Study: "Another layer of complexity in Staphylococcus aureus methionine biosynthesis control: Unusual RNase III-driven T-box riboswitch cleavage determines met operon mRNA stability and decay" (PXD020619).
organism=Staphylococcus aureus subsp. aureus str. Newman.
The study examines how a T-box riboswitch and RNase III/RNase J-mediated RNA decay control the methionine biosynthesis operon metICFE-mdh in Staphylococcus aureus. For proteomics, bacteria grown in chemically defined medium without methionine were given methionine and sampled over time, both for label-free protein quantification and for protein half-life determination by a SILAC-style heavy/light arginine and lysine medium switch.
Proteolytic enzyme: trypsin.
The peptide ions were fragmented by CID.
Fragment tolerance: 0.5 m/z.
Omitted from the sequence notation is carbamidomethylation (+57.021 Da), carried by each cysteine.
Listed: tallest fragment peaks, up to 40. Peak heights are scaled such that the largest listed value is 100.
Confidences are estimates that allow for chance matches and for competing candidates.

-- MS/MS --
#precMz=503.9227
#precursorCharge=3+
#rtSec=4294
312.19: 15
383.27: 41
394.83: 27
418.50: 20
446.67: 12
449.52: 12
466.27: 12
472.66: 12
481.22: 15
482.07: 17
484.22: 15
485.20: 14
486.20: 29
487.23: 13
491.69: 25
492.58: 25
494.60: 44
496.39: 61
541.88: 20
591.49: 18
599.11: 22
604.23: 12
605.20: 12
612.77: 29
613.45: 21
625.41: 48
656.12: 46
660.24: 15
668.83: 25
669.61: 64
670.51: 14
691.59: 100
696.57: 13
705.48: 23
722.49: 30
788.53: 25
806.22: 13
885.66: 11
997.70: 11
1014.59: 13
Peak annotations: y2 +HR = 312.19 | y3 +A = 383.27 | y4 +I = 496.39 | y5 +E = 625.41 | y6 +Y = 788.53 | y6^2+ = 394.83 | y8^2+ +YM = 541.88 | y10^2+ +LD = 656.12 | y11^2+ +A = 691.59 | b6 = 722.49 | b8 +YE = 1014.59
Leading candidate: KALDYMYEIAHR (confidence 99%)
Elemental formula: C68H104N18O19S
Calculated mass: 1508.7446 Da
Mass error: +1.1 ppm
Explained intensity: 43%
Bond coverage: 8 of 11
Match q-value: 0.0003
Source protein: Putative dipeptidase SAV1751 (SAV1751, Q7A2R1)